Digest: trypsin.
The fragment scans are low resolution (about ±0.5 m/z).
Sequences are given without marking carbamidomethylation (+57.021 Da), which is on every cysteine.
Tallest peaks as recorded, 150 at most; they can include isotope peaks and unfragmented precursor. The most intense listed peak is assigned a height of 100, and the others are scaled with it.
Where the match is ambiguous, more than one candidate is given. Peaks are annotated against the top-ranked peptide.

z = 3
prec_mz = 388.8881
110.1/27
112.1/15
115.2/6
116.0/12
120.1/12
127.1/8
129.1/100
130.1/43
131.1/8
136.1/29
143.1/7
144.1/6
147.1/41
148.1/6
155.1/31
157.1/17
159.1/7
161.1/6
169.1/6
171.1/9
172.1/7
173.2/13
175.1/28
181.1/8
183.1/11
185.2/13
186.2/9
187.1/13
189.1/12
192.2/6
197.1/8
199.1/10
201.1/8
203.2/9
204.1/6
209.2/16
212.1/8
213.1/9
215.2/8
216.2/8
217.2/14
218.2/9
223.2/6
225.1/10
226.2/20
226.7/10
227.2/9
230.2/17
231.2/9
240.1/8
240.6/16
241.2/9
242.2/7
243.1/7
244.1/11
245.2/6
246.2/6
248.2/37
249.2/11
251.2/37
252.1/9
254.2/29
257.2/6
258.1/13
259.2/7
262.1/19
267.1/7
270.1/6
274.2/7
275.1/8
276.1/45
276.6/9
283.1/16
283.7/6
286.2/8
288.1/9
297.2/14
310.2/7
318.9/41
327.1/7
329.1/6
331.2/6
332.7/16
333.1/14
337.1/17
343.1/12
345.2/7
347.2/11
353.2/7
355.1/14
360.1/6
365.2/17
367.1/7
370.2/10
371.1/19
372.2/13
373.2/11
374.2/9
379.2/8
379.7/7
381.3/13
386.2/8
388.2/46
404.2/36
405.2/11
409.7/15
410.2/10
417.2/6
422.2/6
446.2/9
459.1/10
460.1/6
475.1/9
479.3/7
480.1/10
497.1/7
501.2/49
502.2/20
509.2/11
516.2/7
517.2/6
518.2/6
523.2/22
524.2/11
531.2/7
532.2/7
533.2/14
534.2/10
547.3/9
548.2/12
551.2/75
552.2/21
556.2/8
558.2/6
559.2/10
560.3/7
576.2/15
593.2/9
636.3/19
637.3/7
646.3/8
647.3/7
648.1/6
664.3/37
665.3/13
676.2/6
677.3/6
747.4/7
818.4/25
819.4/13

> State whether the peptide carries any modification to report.
The answer is no.

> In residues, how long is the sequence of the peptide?
Length: 9 residues.

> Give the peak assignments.
129.1,y1-H2O
136.1,imm. Y
147.1,y1
251.2,y4 2+ or b4 2+
275.1,y2
332.7,y5 2+ or b5 2+
501.2,b4 or y4
664.3,b5 or y5

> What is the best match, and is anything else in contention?
- EEIEYLLKK - high

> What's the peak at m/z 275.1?
m/z 275.1 is y2: the last 2 residues (KK), charge 1+.

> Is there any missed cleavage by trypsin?
1 skipped, after K8.

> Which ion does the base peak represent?
That's y1-H2O at m/z 129.1, in other words the last residue (K), charge 1+ after loss of water.